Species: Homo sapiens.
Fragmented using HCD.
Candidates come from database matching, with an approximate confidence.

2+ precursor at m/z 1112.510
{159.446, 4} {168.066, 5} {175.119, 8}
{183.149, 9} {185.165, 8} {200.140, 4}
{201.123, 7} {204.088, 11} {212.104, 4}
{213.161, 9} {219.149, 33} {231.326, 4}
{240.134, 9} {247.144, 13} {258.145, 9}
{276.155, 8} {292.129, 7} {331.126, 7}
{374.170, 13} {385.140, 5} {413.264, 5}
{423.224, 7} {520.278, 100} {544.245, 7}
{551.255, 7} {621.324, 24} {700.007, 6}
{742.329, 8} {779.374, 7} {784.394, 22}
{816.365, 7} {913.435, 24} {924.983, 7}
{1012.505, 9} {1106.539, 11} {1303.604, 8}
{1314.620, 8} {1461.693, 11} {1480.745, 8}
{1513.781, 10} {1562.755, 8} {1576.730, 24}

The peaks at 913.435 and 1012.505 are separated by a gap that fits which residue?
Measured gap 99.070 versus residue mass 99.068: a match to valine (V).

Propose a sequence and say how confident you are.
  FVTDNADGTYQVEYTPFEK [almost certain, 99%]

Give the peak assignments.
201.123	VT internal
219.149	a2
247.144	b2
258.145	y2-18
276.155	y2
292.129	YQ internal
331.126	TDN internal
374.170	PFE internal
423.224	y3
520.278	y4
621.324	y5
784.394	y6
913.435	y7
1012.505	y8
1303.604	y10
1461.693	y12
1576.730	y13

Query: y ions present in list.
y2, y3, y4, y5, y6, y7, y8, y10, y12 and y13.